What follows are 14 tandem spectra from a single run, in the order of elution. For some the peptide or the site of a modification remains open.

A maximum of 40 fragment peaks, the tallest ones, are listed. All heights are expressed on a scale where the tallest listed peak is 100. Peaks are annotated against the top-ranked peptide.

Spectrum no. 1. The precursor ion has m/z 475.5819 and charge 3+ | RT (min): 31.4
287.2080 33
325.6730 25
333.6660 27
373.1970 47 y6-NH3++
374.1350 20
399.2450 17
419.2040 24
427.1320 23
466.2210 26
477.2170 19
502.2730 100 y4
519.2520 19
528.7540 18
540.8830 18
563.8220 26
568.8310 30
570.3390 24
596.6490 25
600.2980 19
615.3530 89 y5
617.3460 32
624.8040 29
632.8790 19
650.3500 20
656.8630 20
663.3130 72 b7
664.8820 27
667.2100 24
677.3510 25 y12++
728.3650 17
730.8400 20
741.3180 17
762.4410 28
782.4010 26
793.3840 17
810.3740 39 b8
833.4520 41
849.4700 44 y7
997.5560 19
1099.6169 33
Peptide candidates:
- APAHAQSFLAQQR - high
Modified residues: none
Chemical formula: C62H97N21O18
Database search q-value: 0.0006
Residues the ladder does not order: P2-Q6, A10-R13

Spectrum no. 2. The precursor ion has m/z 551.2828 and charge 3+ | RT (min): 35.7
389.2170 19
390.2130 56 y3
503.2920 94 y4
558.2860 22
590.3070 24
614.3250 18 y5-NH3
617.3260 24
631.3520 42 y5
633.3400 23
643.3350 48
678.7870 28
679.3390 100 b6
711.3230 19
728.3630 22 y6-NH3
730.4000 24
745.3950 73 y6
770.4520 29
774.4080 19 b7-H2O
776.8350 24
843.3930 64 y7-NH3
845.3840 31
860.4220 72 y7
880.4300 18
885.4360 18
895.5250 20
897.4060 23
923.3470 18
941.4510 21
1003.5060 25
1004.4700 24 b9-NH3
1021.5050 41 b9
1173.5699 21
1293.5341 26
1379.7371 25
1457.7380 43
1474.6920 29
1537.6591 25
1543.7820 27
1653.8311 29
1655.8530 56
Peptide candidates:
- TYKANTLDNQLTNR - high
Modified residues: none
Chemical formula: C69H114N22O25
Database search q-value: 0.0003
Residues the ladder does not order: T1-T6, T12-R14

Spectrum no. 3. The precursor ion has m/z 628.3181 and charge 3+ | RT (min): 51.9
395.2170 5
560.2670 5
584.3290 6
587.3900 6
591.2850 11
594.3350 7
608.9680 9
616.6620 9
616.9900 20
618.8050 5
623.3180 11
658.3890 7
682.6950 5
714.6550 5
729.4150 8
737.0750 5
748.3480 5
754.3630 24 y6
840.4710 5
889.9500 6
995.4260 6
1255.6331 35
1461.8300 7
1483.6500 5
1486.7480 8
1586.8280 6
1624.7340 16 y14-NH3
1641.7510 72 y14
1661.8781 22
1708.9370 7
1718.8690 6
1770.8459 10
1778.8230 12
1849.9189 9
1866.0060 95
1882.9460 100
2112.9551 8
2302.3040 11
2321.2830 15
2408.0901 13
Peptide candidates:
- LKGTEDELDKYSEDLK - low

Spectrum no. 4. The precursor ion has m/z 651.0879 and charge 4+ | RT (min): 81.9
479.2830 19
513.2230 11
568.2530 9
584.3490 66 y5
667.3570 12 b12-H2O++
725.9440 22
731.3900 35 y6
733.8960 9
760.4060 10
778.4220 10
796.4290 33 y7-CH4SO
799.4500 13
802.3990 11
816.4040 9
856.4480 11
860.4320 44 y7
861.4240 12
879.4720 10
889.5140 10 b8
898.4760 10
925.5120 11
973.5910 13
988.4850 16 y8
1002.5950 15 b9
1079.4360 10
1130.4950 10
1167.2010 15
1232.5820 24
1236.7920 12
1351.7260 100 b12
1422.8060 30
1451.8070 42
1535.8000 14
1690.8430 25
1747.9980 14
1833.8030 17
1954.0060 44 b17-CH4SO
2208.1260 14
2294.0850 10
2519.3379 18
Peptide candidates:
- KPKPNPNLLFSDVYQEM(ox)PAQLR - high
Modified residues: oxidation on M17
Chemical formula: C117H185N31O34S
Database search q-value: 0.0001
Residues the ladder does not order: K1-L8, F10-D12, V13-Y14, P18-R22

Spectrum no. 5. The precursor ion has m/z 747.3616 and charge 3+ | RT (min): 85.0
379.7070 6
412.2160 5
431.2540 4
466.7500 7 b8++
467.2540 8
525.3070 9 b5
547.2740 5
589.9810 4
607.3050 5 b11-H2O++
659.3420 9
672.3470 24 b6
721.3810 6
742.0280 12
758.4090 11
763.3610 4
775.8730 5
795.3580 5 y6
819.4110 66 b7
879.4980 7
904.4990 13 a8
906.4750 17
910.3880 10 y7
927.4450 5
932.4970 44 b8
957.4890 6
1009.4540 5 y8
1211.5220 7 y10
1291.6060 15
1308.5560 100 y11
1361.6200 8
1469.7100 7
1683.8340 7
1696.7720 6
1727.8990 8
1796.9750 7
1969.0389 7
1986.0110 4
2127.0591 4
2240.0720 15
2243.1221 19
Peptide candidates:
- GRPITM(ox)FIPSDVDNYDDIR - high
Modified residues: oxidation on M6
Chemical formula: C97H150N26O33S
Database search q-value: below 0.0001
Residues the ladder does not order: G1-T5, S10-D11, N14-R19

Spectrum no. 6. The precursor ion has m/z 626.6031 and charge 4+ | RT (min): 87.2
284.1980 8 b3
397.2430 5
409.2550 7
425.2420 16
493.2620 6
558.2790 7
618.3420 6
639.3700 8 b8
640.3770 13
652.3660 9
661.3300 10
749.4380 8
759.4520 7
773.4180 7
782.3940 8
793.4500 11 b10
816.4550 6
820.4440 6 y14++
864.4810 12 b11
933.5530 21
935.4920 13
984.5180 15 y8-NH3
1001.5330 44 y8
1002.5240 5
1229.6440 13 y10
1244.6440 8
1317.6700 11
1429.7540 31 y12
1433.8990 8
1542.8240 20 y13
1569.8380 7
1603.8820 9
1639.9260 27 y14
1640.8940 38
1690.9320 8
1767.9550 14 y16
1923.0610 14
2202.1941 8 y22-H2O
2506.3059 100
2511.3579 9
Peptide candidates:
- VLAAGGLGPGAPLISLDPAHRDHLR - high
Modified residues: none
Chemical formula: C111H183N35O31
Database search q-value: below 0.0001
Residues the ladder does not order: V1-A3, A4-G8, I14-S15, L16-D17, P18-R25

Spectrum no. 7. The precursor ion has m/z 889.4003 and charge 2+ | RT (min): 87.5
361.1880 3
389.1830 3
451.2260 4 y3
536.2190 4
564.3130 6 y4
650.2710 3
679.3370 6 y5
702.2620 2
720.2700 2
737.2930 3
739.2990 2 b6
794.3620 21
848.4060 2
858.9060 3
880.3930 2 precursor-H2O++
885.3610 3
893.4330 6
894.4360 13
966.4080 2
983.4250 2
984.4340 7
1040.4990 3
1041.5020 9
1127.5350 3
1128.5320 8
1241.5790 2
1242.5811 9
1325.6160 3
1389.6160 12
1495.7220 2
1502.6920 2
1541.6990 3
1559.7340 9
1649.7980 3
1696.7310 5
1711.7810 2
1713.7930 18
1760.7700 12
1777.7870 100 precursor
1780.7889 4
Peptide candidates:
- FDIEM(ox)SM(ox)RGDIFER - high
Modified residues: oxidation on M5 and oxidation on M7
Chemical formula: C75H116N20O26S2
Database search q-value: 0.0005
Residues the ladder does not order: F1-S6, M7-G9, F12-R14

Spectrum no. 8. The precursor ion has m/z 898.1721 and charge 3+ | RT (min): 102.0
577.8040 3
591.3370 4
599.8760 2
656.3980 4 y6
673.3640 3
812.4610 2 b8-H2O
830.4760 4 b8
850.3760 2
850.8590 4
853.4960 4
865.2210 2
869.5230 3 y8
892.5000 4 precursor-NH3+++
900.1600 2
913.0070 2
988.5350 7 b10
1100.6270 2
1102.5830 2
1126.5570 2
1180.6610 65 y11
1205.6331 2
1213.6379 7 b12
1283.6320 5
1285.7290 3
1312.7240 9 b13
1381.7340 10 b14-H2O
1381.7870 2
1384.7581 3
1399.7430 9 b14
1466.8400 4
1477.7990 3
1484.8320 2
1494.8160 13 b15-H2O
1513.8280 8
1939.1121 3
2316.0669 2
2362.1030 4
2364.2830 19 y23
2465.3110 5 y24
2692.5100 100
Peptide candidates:
- VKTPSFGISAPQVSIPDVNVNLKGPK - high
Modified residues: none
Chemical formula: C122H202N32O36
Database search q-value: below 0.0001
Residues the ladder does not order: V1-K2, P4-I8, S9-A10, P11-Q12, P16-V18, N19-V20, N21-K26

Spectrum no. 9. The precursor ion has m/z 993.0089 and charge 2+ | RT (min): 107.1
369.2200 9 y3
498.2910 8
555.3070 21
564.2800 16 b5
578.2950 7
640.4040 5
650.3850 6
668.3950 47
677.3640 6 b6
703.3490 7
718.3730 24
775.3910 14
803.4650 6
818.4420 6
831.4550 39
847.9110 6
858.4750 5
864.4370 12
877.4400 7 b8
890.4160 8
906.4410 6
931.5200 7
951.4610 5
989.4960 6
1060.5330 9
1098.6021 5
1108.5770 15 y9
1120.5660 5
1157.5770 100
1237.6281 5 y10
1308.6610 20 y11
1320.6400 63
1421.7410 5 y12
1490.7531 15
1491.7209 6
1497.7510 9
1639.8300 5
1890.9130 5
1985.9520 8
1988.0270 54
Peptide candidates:
- FAM(ox)VVIAEPLQSWQPPR - high
Modified residues: oxidation on M3
Chemical formula: C92H141N23O24S
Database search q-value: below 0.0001
Residues the ladder does not order: F1-V5, P9-Q14, P15-R17

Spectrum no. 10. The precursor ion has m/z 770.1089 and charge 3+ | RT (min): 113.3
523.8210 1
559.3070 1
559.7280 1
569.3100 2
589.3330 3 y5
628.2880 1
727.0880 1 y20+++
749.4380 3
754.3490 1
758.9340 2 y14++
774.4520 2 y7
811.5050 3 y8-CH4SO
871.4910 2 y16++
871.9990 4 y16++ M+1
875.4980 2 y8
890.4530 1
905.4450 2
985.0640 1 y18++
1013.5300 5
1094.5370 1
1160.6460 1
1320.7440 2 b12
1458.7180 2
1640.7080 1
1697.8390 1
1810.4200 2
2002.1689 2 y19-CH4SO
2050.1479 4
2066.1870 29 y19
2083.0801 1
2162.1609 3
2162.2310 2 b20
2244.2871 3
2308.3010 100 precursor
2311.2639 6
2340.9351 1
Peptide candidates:
- (ac)-SLPLNPKPFLNGLTGKPVM(ox)VK - high
Modified residues: acetylation on the N-terminus and oxidation on M19
Chemical formula: C107H178N26O28S
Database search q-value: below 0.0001
Residues the ladder does not order: L4-N5, P6-K7, P8-G12, G15-K16, P17-V20

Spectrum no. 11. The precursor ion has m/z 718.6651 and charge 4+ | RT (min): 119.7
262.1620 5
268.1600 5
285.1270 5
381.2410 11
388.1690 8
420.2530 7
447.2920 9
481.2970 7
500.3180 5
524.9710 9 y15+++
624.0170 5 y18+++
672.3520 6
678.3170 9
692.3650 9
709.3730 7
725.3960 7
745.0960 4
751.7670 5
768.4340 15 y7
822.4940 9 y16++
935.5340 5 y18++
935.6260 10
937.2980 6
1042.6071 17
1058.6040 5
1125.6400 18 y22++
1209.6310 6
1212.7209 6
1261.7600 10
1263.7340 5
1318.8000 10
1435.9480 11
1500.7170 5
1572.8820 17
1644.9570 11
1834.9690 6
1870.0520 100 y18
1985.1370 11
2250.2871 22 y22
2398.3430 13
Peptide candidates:
- TLFIFPGLLPEAPSKPGLPKPQATVPR - low

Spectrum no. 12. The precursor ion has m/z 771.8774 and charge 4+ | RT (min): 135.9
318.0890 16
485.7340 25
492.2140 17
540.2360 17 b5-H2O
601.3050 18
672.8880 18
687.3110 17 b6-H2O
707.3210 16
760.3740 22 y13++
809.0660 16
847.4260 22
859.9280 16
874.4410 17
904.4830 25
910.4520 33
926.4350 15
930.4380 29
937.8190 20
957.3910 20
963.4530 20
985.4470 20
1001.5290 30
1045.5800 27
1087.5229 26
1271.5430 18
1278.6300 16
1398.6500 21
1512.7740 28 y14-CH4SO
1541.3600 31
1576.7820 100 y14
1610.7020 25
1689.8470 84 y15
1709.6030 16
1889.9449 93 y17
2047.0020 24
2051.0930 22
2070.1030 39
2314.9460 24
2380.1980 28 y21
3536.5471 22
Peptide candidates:
- DVQNTFYDIVAELGAM(ox)EHAQAVDYIKK - low

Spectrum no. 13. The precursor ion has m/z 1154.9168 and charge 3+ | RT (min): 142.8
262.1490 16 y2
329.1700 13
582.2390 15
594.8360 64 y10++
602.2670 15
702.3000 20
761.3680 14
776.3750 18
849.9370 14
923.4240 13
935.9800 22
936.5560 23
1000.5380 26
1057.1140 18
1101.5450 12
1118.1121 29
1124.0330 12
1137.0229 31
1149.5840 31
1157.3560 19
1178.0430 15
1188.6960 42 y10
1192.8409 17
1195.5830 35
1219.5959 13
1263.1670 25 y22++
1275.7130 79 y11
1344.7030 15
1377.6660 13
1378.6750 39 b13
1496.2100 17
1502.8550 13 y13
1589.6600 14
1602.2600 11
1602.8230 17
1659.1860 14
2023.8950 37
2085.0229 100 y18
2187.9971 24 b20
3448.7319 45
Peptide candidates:
- SGSISYTELQQALSQM(ox)GYNLSPQFTQLLVSR - low

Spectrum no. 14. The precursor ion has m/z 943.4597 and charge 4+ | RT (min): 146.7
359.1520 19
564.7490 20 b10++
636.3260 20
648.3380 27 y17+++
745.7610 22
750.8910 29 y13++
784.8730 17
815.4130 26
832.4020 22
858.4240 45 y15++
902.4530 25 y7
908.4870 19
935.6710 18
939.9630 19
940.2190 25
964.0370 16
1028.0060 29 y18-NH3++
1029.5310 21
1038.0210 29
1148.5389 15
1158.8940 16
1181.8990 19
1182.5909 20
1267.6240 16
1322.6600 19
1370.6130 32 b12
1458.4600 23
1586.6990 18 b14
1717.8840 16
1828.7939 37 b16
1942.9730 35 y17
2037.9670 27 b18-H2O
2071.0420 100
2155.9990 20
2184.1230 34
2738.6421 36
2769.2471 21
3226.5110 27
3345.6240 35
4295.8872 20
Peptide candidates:
- EVAETSM(ox)HNLLETDIEQVSQLSALVDAQLDYHR - low

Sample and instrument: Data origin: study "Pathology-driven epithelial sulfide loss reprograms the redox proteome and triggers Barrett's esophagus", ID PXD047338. The sample was taken from Homo sapiens. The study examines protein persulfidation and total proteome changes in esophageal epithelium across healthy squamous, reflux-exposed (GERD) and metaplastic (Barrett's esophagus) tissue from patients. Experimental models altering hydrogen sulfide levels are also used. Protease: trypsin. Spectrometer: timsTOF Pro 2.